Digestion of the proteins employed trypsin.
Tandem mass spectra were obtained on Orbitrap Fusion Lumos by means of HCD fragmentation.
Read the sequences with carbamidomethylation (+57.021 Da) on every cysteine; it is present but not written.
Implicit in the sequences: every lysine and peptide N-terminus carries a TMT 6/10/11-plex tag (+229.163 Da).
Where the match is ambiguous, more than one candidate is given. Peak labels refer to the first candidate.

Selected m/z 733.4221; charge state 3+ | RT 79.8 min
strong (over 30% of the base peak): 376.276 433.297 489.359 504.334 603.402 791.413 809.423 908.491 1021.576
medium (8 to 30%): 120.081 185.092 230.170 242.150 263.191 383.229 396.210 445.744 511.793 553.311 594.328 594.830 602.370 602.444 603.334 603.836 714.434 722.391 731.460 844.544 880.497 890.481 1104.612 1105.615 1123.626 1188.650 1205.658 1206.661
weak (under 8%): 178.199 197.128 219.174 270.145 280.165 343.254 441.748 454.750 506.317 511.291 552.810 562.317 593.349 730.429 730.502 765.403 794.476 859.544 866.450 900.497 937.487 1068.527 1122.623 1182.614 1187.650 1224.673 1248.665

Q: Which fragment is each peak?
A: 376.276 is y1 +K; 433.297 is y2 +G; 504.334 is y3 +A; 603.402 is y4 +V; 731.460 is y5 +Q; 844.544 is y6 +L; 343.254 is b1 +L; 506.317 is b2 +Y; 593.349 is b3 +S; 722.391 is b4 +E; 809.423 is b5 +S; 908.491 is b6 +V; 1021.576 is b7 +L; 1122.623 is b8 +T; 714.434 is y5-NH3; 730.429 is y12-NH3^2; 791.413 is b5-H2O; 890.481 is b6-H2O; 1104.612 is b8-H2O; 1205.658 is b9-H2O; 880.497 is a6; 242.150 is int LQ; 230.170 is whole tag; 1105.615 is b8-H2O+i; 1123.626 is b8+i; 1206.661 is b9-H2O+i

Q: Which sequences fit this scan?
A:
- LYSESVLTTMLQVAGK (99%)